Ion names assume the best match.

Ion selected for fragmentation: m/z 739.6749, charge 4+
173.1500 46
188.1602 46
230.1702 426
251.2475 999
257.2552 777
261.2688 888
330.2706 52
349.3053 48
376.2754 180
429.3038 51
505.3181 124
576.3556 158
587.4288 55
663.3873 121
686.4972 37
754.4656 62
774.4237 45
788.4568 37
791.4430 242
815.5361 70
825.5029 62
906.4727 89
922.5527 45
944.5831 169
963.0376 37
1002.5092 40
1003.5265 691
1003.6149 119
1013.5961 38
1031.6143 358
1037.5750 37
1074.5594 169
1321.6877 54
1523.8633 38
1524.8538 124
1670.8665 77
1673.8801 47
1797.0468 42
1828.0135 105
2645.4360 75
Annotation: 376.2754 -> y1+; 505.3181 -> y2+; 576.3556 -> y3+; 663.3873 -> y4+; 791.4430 -> y5+; 906.4727 -> y6+; 1003.5265 -> y7+; 1074.5594 -> y8+; 1828.0135 -> y13+; 963.0376 -> y14++; 587.4288 -> b1+; 686.4972 -> b2+; 815.5361 -> b3+; 944.5831 -> b4+; 1031.6143 -> b5+; 1524.8538 -> b10+; 774.4237 -> y5-NH3+; 1013.5961 -> b5-H2O+; 1003.6149 -> a5+; 429.3038 -> internal-K[TMT6plex]A; 754.4656 -> internal-PALDK[TMT6plex]; 825.5029 -> internal-PALDK[TMT6plex]A; 230.1702 -> tag ion
Top hit: [TMT6plex]-K[TMT6plex]VEESPPALDK[TMT6plex]APDQSAEK[TMT6plex]
Confidence in the match: confident
Modifications: a TMT 6/10/11-plex tag on the N-terminus, a TMT 6/10/11-plex tag on K1, a TMT 6/10/11-plex tag on K11 and a TMT 6/10/11-plex tag on K19; Chemical formula: C119[13C]16H223N27[15N]4O41; Theoretical neutral mass: 2954.6736 Da; Bonds covered: 15 of 18; Measured neutral mass: 2954.670 Da

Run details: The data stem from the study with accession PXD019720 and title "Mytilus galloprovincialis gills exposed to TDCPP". In terms of species, the sample is from Mytilus galloprovincialis. Sample conditions: run type: fraction series; material: gills; mixed conditions: control, solvent control (acetone) and TDCPP 10 µg/L at 7 and 28 days; extract: high pH reversed-phase peptide fraction; fraction: fraction 4. Cleaved with trypsin. Instrument: LTQ Orbitrap Elite.